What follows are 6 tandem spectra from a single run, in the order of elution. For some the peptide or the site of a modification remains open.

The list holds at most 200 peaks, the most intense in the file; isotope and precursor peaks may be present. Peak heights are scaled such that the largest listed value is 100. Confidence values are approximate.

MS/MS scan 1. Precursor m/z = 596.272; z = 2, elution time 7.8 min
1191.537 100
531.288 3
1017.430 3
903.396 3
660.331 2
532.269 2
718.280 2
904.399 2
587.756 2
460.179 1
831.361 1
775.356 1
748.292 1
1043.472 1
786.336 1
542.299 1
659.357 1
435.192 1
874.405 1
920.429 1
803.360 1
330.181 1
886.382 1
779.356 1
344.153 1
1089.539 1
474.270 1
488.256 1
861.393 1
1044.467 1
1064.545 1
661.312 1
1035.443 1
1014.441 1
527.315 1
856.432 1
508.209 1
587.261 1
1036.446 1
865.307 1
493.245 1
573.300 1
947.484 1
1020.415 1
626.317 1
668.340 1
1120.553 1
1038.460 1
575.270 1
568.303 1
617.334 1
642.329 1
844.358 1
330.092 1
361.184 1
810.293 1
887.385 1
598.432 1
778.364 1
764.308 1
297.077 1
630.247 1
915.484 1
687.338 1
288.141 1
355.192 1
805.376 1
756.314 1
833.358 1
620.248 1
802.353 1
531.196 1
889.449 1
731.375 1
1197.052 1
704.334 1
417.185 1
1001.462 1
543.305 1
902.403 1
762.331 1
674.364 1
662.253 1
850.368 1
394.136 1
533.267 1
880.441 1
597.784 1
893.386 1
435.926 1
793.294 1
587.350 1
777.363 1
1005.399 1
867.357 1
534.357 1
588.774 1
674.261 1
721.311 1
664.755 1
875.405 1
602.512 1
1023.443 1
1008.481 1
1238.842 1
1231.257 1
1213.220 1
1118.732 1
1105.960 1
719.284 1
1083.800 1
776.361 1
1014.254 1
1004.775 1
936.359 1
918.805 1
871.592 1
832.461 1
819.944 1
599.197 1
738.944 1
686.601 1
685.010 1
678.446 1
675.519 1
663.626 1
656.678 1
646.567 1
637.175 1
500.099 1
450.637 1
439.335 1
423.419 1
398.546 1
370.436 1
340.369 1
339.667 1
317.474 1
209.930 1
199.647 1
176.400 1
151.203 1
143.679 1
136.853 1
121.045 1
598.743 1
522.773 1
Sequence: MREDEGLADR
Confidence: 90%
Mods: none
Matched intensity: 73%
Peptide ends: one end was not made by the enzyme
Peak labels: y3-NH3 at 344.153; y3 at 361.184; y4 at 474.270; y5 at 531.288; precursor-NH3^2+ at 587.756; y6 at 660.331; b6 at 718.280; b6 isotope at 719.284; y7 at 775.356; y7 isotope at 776.361; b7 at 831.361; a8 at 874.405; a8 isotope at 875.405; y8-H2O at 886.382; y8-H2O isotope at 887.385; b8 at 902.403; b9 at 1017.430; y9-NH3 at 1043.472; y9-NH3 isotope at 1044.467; precursor at 1191.537

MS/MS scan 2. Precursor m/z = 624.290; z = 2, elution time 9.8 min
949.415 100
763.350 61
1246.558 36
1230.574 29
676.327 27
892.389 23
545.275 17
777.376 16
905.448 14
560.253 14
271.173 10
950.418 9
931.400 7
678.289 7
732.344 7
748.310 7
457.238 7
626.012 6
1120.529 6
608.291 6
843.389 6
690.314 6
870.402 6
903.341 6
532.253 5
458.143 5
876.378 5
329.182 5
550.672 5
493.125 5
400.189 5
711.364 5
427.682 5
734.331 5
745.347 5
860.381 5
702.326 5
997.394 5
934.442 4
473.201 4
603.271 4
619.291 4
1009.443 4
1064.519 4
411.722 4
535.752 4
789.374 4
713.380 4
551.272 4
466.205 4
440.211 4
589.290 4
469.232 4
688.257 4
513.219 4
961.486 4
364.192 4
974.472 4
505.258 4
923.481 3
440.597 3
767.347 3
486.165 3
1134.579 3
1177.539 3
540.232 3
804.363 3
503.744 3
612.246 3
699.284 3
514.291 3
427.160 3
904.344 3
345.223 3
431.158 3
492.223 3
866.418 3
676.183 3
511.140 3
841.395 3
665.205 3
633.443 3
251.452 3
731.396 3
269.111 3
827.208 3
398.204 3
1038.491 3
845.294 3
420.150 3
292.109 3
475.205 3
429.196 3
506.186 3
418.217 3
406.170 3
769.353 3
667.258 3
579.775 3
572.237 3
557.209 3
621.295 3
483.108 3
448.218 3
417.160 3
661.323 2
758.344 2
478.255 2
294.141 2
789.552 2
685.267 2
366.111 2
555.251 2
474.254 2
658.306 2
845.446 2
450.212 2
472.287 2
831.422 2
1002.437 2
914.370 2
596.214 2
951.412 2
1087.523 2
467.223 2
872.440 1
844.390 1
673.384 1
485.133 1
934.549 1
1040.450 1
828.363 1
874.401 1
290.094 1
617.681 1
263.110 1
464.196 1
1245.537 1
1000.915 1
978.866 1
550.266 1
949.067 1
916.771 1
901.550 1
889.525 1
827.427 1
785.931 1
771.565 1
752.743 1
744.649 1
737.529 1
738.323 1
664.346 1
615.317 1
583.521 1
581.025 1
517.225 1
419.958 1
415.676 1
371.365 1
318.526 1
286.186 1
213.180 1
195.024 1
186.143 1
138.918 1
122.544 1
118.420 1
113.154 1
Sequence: AGGLGESSDEVAR
Confidence: 99%
Mods: none
Matched intensity: 35%
Protein: Methyl-accepting chemotaxis protein McpR, putative (CC_2810, Q9A4M0)
Protein's organism: Caulobacter vibrioides
Peptide ends: one end was not made by the enzyme
Peak labels: SSD internal at 290.094; y3 at 345.223; y4-NH3 at 457.238; y9-H2O^2+ at 466.205; b6-H2O at 467.223; y9^2+ at 475.205; y11^2+ at 560.253; y12-H2O^2+ at 579.775; y5 at 589.290; y6-H2O at 658.306; y6 at 676.327; y7-H2O at 745.347; y7 at 763.350; y8-H2O at 874.401; y8 at 892.389; y9-H2O at 931.400; y9 at 949.415; y9 isotope at 950.418; b11 at 1002.437

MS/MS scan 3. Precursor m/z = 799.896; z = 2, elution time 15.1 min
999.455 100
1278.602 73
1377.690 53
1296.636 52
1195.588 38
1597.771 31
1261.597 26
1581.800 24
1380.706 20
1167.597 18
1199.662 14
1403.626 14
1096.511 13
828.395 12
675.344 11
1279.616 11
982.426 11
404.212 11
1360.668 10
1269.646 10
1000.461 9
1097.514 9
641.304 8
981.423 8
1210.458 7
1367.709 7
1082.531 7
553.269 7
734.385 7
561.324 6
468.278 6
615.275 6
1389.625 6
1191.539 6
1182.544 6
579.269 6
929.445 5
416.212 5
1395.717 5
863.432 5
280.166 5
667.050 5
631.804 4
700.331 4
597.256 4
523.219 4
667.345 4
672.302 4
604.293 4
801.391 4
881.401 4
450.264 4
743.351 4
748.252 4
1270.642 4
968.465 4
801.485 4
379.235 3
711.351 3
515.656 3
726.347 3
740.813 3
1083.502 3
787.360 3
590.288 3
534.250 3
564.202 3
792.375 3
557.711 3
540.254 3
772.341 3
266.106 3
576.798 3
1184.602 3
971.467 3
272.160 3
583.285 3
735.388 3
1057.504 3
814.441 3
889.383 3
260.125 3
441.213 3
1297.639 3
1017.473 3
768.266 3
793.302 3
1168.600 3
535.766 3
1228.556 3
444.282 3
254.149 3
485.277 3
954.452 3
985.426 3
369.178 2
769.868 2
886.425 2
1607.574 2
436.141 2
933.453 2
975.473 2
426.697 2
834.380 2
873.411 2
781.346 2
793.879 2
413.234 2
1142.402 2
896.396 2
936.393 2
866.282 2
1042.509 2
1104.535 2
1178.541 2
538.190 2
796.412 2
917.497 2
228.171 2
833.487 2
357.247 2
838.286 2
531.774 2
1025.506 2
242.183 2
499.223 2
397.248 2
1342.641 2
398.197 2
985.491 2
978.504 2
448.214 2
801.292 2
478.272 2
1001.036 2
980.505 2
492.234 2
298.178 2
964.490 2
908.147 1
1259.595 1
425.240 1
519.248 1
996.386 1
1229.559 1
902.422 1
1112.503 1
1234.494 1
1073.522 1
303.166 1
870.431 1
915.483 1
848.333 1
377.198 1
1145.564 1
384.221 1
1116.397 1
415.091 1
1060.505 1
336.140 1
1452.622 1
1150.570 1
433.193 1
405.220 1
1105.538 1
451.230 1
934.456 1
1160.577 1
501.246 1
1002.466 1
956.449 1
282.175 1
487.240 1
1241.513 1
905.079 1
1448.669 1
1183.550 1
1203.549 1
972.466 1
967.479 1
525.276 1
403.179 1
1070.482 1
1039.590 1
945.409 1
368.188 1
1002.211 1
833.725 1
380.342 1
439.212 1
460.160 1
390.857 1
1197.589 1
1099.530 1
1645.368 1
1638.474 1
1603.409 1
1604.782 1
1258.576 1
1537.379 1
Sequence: SQTVHFQGNPVTVAN
Confidence: 99%
Mods: none
Matched intensity: 44%
Peptide ends: one end was not made by the enzyme
Peak labels: TVA-H2O internal at 254.149; TVA internal at 272.160; y3 at 303.166; GNPV internal at 368.188; b4-H2O at 398.197; y4 at 404.212; b4 at 416.212; PVTVA internal at 468.278; y5-H2O at 485.277; a5 at 525.276; b10-NH3^2+ at 540.254; b5 at 553.269; y11-H2O^2+ at 583.285; b6 at 700.331; b7 at 828.395; a9 at 971.467; a9 isotope at 972.466; b9-NH3 at 982.426; b9 at 999.455; b9 isotope at 1000.461; b10 at 1096.511; b10 isotope at 1097.514; b11-NH3 at 1178.541; b11 at 1195.588; b12-H2O at 1278.602; b12-H2O isotope at 1279.616; b12 at 1296.636; b12 isotope at 1297.639; b13-H2O at 1377.690; b13 at 1395.717

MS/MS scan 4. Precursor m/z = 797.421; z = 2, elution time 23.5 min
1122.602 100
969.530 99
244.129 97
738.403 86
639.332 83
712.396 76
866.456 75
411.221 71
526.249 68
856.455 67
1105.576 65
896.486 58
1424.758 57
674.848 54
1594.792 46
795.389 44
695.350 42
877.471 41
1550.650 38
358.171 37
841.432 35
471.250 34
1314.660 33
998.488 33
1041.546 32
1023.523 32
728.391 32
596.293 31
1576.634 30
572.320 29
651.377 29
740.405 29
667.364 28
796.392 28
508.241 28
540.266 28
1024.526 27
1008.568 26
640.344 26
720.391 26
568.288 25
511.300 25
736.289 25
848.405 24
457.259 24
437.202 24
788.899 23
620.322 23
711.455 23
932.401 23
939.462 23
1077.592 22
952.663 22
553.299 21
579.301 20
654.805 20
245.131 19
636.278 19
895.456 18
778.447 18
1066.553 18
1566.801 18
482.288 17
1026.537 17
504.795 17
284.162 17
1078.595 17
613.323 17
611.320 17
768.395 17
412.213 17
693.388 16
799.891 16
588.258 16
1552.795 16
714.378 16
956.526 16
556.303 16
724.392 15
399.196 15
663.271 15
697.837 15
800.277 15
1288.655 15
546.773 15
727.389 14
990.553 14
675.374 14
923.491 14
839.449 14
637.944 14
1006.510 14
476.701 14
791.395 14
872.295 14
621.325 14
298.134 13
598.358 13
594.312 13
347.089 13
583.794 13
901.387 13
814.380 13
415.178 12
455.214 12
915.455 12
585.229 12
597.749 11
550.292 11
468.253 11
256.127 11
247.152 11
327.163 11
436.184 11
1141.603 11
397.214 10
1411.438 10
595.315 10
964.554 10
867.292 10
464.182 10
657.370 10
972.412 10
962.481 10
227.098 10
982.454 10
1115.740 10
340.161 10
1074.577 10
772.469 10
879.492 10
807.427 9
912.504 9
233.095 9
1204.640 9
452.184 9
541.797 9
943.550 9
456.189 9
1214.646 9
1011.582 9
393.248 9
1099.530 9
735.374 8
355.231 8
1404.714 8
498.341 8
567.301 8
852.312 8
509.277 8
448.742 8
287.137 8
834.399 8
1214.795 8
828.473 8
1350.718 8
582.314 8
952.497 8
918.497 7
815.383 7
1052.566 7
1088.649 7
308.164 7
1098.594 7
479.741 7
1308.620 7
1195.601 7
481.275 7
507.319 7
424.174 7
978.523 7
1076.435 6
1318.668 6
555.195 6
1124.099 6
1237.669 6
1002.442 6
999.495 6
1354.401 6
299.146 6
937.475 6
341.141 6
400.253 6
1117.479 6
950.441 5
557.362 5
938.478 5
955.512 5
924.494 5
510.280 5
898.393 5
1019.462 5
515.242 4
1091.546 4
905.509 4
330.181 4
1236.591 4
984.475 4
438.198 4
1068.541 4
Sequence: EVPEAIVGAGTVLNPQ
Confidence: 99%
Mods: none
Matched intensity: 28%
Peptide ends: one end was not made by the enzyme
Peak labels: y2-NH3 at 227.098; y2 at 244.129; y2 isotope at 245.131; b3-H2O at 308.164; y3-H2O at 340.161; y3-NH3 at 341.141; y3 at 358.171; PEAI internal at 411.221; b4-H2O at 437.202; b4 at 455.214; y4 at 471.250; b5-H2O at 508.241; b5 at 526.249; y5-NH3 at 553.299; b6 at 639.332; b7-H2O at 720.391; y7 at 728.391; b7 at 738.403; precursor-NH3^2+ at 788.899; y9 at 856.455; b9 at 866.456; b10 at 923.491; b10 isotope at 924.494; y10 at 955.512; b11-H2O at 1006.510; b12-H2O at 1105.576; y12-NH3 at 1122.602; b14 at 1350.718

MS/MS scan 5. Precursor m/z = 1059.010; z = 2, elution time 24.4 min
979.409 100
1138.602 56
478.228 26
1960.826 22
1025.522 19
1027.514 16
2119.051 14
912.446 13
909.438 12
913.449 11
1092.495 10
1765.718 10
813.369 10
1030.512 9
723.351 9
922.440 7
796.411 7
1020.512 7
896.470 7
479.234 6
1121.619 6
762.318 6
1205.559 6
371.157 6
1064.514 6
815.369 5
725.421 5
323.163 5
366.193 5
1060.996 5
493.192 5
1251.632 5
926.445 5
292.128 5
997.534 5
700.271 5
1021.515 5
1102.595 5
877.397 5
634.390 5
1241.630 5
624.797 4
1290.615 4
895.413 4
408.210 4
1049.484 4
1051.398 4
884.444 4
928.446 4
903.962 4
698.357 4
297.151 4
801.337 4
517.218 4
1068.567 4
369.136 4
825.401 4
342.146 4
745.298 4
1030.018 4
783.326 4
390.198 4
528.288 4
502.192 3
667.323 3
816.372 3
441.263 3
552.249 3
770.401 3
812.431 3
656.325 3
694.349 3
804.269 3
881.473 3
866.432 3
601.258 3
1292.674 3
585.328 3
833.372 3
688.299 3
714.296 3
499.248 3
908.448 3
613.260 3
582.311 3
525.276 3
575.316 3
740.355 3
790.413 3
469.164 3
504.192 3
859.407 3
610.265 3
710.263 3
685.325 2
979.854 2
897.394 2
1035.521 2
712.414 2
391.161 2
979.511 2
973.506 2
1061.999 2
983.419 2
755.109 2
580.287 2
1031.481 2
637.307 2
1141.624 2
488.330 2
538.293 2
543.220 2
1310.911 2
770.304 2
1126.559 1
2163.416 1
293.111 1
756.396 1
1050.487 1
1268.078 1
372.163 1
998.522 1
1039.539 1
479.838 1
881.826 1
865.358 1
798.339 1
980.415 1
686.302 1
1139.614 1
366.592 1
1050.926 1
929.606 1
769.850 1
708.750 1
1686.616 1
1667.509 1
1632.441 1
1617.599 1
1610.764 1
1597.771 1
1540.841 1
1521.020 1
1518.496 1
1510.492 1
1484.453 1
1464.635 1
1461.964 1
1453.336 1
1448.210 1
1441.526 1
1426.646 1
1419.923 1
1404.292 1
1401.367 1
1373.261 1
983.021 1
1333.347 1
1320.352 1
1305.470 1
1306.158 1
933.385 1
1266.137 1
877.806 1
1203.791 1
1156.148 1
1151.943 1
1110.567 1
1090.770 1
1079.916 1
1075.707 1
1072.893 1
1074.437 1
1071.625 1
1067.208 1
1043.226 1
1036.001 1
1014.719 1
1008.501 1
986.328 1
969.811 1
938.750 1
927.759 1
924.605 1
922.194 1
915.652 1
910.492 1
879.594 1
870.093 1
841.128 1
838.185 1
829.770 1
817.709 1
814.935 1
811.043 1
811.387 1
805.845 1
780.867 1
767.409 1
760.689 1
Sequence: IVDAQGNDVLIPGTDMPAQY
Confidence: 90%
Mods: none
Matched intensity: 37%
Peptide ends: one end was not made by the enzyme
Peak labels: y2-H2O at 292.128; y2-NH3 at 293.111; PGTD internal at 371.157; PGTD internal isotope at 372.163; y4 at 478.228; y4 isotope at 479.234; PGTDM internal at 502.192; b8 at 813.369; a9 at 884.444; b9-NH3 at 895.413; b9 at 912.446; b9 isotope at 913.449; y9 at 979.409; y9 isotope at 980.415; b10-NH3 at 1008.501; b10 at 1025.522; y10 at 1092.495; b11 at 1138.602; b11 isotope at 1139.614; b13 at 1292.674

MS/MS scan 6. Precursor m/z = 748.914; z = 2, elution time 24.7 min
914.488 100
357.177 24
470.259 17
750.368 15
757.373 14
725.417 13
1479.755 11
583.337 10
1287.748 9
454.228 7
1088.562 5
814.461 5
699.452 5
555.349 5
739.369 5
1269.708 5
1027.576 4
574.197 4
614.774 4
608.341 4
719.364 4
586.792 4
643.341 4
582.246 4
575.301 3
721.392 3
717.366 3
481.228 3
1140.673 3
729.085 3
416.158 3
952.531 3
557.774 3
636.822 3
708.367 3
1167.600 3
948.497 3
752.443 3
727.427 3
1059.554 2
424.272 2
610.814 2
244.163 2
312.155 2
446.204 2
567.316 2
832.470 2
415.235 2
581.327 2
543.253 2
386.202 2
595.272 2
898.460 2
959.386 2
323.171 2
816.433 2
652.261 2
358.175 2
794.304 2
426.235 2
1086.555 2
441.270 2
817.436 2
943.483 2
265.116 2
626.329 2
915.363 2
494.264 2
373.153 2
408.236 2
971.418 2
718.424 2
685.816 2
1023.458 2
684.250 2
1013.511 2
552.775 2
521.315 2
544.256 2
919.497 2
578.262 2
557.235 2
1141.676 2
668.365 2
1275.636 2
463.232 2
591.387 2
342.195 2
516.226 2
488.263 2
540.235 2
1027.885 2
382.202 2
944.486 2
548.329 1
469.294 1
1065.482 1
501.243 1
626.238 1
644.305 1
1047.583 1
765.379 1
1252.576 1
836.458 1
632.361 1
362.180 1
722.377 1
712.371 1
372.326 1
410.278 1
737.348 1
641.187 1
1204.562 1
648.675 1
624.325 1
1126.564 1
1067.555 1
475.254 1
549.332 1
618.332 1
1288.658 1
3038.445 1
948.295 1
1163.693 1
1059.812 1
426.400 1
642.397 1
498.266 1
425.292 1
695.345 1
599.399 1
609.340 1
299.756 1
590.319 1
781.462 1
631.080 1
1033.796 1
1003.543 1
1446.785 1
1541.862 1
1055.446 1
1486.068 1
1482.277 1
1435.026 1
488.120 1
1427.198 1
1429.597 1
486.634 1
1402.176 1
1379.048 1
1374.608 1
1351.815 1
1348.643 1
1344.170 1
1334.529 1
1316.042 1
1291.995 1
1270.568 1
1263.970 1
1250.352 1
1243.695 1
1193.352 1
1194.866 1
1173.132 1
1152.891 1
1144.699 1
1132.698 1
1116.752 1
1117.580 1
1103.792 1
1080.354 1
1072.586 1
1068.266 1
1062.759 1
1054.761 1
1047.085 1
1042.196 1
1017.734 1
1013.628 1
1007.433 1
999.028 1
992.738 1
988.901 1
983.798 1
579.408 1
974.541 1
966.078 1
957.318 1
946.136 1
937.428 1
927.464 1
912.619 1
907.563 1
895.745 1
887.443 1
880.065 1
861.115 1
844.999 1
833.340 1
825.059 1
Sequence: INELLPVIDSLDR
Confidence: 50%
Peak labels: b3 at 357.177; y3-NH3 at 386.202; b4 at 470.259; a5 at 555.349; b5 at 583.337; y8 at 914.488; y9 at 1027.576; y10 at 1140.673; y10 isotope at 1141.676; y11 at 1269.708

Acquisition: For digestion, trypsin was used. The spectra were recorded on timsTOF Pro.